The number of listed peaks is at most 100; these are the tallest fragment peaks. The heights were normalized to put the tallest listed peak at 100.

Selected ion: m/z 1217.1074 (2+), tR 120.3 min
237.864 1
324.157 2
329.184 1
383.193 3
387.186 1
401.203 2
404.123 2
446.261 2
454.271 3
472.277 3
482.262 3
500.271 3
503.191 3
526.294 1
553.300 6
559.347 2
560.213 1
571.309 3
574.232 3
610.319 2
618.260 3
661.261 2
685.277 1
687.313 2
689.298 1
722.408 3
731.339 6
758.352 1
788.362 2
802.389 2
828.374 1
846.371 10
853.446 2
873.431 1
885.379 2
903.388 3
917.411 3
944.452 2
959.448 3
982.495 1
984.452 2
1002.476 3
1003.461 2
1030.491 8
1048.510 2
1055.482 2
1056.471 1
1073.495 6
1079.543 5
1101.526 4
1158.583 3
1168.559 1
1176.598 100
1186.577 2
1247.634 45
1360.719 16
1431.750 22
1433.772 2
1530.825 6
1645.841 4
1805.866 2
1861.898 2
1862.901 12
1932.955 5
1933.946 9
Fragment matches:
- 324.16: internal-PPE
- 329.18: internal-TGVA
- 383.19: b4-18
- 401.20: b4
- 404.12: internal-AGC(+57.02)D
- 446.26: y4
- 472.28: a5
- 482.26: b5-18
- 500.27: b5
- 553.30: b6-18
- 559.35: y5
- 571.31: b6
- 610.32: b7-18
- 618.26: internal-PPEMY
- 722.41: y6
- 731.34: internal-PPEMYI
- 788.36: b8
- 853.45: y7
- 885.38: b9-18
- 903.39: b9
- 982.50: y8
- 984.45: b10-18
- 1055.48: b11-18
- 1073.50: b11
- 1079.54: y9
- 1158.58: y10-18
- 1168.56: b12-18
- 1176.60: y10
- 1186.58: b12
- 1247.63: y11
- 1360.72: y12
- 1431.75: y13
- 1530.83: y14
- 1645.84: y15
- 1805.87: y16
- 1862.90: y17
- 1933.95: y18
Peptide: ELTGVAGC(+57.02)DVAIAPPEMYIDLAK
Confidence: very high
Mods: carbamidomethylation on C8
Elemental formula: C107H173N25O35S2
Calculated monoisotopic mass: 2432.1967 Da
Precursor error: +1.4 ppm
Share of listed intensity explained: 80%
Bond coverage: 16 of 22
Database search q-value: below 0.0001
Measured neutral mass: 2432.200 Da

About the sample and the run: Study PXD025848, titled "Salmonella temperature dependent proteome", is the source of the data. Sample species: Salmonella enterica subsp. enterica serovar Typhimurium str. 14028S. Proteins were proteolysed with trypsin. Mass spectrometer: Q Exactive.